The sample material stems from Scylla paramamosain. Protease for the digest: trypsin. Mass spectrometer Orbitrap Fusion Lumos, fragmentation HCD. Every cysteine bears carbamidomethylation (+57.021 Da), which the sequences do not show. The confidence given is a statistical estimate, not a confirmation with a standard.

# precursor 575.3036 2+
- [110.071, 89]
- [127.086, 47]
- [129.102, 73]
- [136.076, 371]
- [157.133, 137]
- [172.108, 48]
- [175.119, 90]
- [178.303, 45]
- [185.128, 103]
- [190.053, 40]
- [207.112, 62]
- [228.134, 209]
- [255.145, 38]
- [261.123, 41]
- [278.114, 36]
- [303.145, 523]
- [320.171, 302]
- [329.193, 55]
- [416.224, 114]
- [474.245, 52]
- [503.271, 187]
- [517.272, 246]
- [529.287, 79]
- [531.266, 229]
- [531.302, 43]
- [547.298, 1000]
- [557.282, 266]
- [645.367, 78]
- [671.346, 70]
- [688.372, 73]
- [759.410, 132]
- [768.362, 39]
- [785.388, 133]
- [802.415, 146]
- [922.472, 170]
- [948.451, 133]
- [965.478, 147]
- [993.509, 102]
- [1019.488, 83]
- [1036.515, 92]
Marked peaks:
ion	m/z
y1	175.119
y3	329.193
y4	416.224
y5	517.272
y6	688.372
y7	802.415
y8	965.478
y9	1036.515
b2	185.128
y2-NH3	255.145
y6-NH3	671.346
y7-NH3	785.388
y8-NH3	948.451
y9-NH3	1019.488
a2	157.133
Imm-Y	136.076
Best hit: IAYNK[Carbamyl]TSGPR
Match confidence: 90%
Other contenders: none close
Mods: carbamylation on K5; Calculated monoisotopic mass: 1148.5938 Da; Precursor mass error: -1.0 ppm; Intensity explained: 34%; Bonds covered: 8 of 9; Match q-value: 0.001; Protein match: Serine aminopeptidase S33 domain-containing protein (O3P69_006089, A0AAW0U6F5); Location: 195-204; Residues the ladder does not order: G8-P9